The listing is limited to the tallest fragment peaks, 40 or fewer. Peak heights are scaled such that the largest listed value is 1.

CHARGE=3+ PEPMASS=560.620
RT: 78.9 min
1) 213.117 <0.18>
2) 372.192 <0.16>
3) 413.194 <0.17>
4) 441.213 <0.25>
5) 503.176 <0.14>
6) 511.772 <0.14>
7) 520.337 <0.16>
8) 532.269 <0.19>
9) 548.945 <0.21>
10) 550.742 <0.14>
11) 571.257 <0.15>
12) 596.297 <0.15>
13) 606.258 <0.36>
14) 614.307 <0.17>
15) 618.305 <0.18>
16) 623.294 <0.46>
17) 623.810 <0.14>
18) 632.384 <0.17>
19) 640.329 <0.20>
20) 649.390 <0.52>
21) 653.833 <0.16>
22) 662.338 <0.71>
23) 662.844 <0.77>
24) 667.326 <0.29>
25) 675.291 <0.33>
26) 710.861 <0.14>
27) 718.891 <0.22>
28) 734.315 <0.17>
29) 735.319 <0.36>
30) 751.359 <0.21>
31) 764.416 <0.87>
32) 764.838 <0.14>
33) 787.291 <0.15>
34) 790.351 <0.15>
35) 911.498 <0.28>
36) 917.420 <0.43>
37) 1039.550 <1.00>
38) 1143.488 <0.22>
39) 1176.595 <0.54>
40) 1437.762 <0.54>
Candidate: ENLFHQFDEIFLK
Conf.: 99%
Modified residues: none; Chemical formula: C80H114N18O22; Share of listed intensity explained: 53%; Bond coverage: 7 of 12; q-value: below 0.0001
Interpreted peaks: 413.19 = internal FHQ, 511.77 = y8-NH3++, 623.29 = b5-H2O+, 649.39 = y5+, 653.83 = y10-NH3++, 662.34 = y10++, 662.84 = y10++ M+1, 718.89 = y11++, 751.36 = b6-H2O+, 764.42 = y6+, 911.50 = y7+, 1039.55 = y8+, 1143.49 = b9-NH3+, 1176.60 = y9+

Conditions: Origin (species): Flavobacterium johnsoniae. Recorded for this sample: medium: CYE medium. Protease: trypsin. The data come from timsTOF Pro.